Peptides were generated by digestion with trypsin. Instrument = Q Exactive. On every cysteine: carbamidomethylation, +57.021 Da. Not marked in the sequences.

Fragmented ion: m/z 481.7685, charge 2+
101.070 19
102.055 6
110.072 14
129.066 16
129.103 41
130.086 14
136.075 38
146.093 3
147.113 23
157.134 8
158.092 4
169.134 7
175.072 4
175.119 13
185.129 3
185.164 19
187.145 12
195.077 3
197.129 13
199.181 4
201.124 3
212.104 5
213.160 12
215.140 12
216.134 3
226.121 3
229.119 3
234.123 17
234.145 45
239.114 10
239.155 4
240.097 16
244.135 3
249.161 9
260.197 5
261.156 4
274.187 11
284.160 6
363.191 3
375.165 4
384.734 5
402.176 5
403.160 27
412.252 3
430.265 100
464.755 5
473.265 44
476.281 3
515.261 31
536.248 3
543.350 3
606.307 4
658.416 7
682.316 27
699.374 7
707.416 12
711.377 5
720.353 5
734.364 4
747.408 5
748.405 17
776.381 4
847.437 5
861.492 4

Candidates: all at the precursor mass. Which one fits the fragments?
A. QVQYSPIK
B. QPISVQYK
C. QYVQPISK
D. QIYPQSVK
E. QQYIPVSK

Option: E; peptide: QQYIPVSK.

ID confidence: 0.95
What each peak is: 101.070: a1, 129.103: y1-H2O, 130.086: y1-NH3, 136.075: immonium Y, 147.113: y1, 169.134: internal-PV-CO, 197.129: internal-PV, 216.134: y2-H2O, 234.145: y2, 239.114: b2-H2O, 240.097: b2-NH3, 284.160: internal-PVS, 402.176: b3-H2O, 403.160: b3-NH3, 412.252: y4-H2O, 430.265: y4, 473.265: precursor-NH3^2, 515.261: b4-H2O, 543.350: y5, 711.377: b6-H2O